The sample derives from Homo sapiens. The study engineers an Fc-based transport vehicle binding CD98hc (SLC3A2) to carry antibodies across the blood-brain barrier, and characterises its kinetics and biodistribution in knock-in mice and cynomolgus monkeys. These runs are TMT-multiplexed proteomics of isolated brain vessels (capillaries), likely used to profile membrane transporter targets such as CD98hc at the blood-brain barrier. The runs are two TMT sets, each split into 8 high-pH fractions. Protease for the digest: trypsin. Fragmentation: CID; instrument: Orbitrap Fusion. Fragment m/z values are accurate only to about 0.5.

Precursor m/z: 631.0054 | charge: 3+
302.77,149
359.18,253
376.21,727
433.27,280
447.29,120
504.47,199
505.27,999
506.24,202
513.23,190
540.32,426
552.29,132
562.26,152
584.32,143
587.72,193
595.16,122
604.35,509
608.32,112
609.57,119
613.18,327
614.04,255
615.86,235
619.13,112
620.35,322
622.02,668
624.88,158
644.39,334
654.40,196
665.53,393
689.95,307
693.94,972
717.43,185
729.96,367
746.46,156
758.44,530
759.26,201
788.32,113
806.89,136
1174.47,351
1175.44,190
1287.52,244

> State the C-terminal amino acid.
Lysine (K)

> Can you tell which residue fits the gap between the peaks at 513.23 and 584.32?
A difference of 71.09 is observed; it matches alanine (A), residue mass 71.04.

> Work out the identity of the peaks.
376.21 y1+ +K(+229.16); 505.27 y2+ +E; 604.35 y3+ +V; 302.77 y3++; 717.43 y4+ +I; 552.29 y8++; 654.40 y10++ +GF; 689.95 y11++ +A; 746.46 y12++ +I; 513.23 b5+; 584.32 b6+ +A; 788.32 b8+ +GF; 1174.47 b12+; 587.72 b12++; 1287.52 b13+ +I; 644.39 b13++; 693.94 b14++ +V; 758.44 b15++ +E; 359.18 y1-NH3+ or y4++; 506.24 y2+ 13C; 1175.44 b12+ 13C

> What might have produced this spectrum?
NADVIAGFDDGVIVEK(+229.16)
P(correct): 0.99

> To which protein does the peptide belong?
ATP-dependent translocase ABCB1 (ABCB1, P08183), residues 594 to 609.